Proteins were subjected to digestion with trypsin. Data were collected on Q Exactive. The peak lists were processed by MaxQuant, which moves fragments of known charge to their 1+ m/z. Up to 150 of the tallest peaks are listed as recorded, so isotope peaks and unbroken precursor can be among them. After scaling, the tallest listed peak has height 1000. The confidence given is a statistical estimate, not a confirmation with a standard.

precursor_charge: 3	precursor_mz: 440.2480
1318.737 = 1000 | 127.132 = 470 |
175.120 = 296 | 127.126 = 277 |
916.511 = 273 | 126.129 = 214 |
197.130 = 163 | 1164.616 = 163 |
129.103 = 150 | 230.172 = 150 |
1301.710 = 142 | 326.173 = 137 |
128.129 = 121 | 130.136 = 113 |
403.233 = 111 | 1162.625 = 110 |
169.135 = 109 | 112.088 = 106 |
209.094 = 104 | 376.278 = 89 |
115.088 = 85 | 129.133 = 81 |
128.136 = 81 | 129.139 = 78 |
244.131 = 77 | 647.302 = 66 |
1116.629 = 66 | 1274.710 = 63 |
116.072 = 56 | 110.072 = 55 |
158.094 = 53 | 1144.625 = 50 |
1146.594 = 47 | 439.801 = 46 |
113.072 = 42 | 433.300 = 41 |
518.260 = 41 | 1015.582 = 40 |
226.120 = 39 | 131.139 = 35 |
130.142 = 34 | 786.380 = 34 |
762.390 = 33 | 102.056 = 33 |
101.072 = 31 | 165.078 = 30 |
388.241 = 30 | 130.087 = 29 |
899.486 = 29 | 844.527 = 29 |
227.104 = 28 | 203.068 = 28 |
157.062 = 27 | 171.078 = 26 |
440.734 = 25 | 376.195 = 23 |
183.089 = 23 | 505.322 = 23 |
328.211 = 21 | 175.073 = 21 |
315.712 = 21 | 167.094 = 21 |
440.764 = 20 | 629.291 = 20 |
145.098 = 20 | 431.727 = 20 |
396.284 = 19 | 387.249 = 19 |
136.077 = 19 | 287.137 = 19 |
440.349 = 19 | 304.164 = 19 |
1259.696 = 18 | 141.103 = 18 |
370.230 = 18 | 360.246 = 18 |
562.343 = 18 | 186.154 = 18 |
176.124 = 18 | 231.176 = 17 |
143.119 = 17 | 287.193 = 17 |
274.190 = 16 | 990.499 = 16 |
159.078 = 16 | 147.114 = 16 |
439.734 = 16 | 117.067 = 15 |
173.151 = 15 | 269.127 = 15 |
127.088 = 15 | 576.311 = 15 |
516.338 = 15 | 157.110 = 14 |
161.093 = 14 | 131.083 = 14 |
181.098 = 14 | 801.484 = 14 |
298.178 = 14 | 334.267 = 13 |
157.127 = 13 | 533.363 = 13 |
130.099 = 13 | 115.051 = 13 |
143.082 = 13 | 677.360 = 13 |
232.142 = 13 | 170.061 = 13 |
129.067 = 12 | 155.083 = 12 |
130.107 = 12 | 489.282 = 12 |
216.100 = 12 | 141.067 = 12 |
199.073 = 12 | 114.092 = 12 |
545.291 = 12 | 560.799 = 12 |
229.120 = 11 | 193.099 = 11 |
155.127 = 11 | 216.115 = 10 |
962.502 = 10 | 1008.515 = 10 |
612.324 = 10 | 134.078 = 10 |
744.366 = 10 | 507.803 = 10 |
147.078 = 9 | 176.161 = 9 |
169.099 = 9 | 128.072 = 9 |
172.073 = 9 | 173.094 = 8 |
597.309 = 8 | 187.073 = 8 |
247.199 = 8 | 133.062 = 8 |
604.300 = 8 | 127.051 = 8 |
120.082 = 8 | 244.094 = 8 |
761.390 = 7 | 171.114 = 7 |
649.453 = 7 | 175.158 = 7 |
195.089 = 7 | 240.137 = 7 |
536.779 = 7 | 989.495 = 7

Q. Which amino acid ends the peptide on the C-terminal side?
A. Arginine, symbol R.

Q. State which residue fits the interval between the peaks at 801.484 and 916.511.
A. Subtraction gives 115.027, which matches the residue mass of aspartate (D) (115.027).

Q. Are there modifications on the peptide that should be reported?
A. Yes, the peptide carries a TMT 6/10/11-plex tag on K3.

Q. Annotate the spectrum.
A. y1 at 175.12 | y2 at 304.16 | y3 at 403.23 | y4 at 518.26 | y5 at 647.30 | b2 at 159.08 | b3 at 516.34 | b5 at 801.48 | b6 at 916.51 | b7 at 1015.58 | b8 at 1144.63 | y1-H2O at 157.11 | y1-NH3 at 158.09 | y2-NH3 at 287.14 | y5-H2O at 629.29 | y6-NH3 at 786.38 | b2-H2O at 141.07 | b4-NH3(2+) at 328.21 | b6-NH3 at 899.49 | a8 at 1116.63 | prec at 1318.74 | E immonium at 102.06 | R-NH3 immonium at 112.09 | whole tag at 230.17 | tag reporter at 126.13 | tag reporter at 127.13 | tag reporter at 127.13 | tag reporter at 128.13 | tag reporter at 128.14 | tag reporter at 129.13 | tag reporter at 129.14 | tag reporter at 130.14 | tag reporter at 130.14 | tag reporter at 131.14 | y1 M+1 at 176.12 | whole tag M+1 at 231.18

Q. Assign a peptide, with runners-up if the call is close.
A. GTK(tmt)REDVER
Estimated probability: 0.99

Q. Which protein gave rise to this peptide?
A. Elongation factor Tu (tuf1, Q0K5Z9), residues 283 to 291.

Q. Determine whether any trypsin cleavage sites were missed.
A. The peptide has 2, after K3 and R4.